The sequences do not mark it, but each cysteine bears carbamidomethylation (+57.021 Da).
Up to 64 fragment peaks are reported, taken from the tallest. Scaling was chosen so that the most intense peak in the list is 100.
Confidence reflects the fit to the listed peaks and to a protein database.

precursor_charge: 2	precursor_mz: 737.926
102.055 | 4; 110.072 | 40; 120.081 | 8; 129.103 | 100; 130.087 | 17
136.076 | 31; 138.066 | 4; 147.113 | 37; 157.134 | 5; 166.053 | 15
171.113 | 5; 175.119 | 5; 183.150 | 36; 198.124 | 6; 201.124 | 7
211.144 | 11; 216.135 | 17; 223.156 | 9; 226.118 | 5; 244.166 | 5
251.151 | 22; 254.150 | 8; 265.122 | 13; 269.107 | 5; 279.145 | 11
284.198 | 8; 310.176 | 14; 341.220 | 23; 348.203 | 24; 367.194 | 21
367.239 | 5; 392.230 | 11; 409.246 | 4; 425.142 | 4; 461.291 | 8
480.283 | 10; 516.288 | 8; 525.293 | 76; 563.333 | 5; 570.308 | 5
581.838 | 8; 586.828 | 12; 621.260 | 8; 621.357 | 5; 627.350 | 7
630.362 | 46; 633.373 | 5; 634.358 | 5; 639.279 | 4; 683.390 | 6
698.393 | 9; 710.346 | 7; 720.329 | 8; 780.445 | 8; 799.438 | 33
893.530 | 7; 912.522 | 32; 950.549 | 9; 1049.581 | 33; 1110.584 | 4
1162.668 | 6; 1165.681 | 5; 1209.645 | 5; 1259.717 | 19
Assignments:
imm H	110.072
imm F	120.081
y1-H2O+	129.103
y1-NH3+	130.087
imm Y	136.076
y1+	147.113
internal LG	171.113
internal PI-CO	183.150
b2-H2O+	198.124
internal PI	211.144
b2+	216.135
internal IH-CO	223.156
internal IH	251.151
y2+	310.176
internal PIH	348.203
y3+	367.194
b4-NH3+	409.246
internal PIHL	461.291
y4+	480.283
y9-H2O++	516.288
y9++	525.293
b5+	563.333
y10++	581.838
y11-H2O++	621.357
y5+	627.350
y11++	630.362
internal PIHLTA	633.373
y6+	698.393
y7+	799.438
y8+	912.522
y9+	1049.581
y10+	1162.668
b11+	1165.681
y11+	1259.717
Proposed sequence: SKPIHLTAFLGYK
Probability: 99%
Modified residues: none; Formula: C71H111N17O17; Matched intensity: 76%; Bond coverage: 11 of 12; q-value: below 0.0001; Stretches of unproven order: S1-K2

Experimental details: The study's record names Caenorhabditis elegans and Homo sapiens. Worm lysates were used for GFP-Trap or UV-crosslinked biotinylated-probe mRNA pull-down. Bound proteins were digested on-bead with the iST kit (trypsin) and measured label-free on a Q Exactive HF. Proteins were subjected to digestion with trypsin. Run on Q Exactive HF, fragmented with HCD.